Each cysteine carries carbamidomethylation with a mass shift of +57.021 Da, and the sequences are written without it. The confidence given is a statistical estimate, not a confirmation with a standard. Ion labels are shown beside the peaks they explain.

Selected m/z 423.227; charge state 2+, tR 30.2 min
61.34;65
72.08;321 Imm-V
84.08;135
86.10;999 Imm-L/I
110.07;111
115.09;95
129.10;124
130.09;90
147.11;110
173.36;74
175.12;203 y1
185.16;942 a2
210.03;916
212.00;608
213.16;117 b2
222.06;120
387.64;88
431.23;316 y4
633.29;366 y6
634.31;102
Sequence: LVSDAQGR
P(correct): 90%
Share of listed intensity explained: 55%
Bond coverage: 3 of 7
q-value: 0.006
Organism: Streptococcus pneumoniae
Residues whose order the peaks leave open: L1-V2, S3-D4, A5-G7

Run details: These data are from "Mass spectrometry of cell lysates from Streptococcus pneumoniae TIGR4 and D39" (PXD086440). Species in the dataset: Streptococcus pneumoniae TIGR4 and Streptococcus pneumoniae D39. Filtered lysates separated on Superdex 75 SEC; fractions 4-5 concentrated (10 kDa cutoff), run on 12% SDS-PAGE, Coomassie-stained bands excised and trypsin-digested; LC-MS/MS on Q Exactive HF. Protease for the digest: trypsin. These spectra were measured on Q Exactive HF.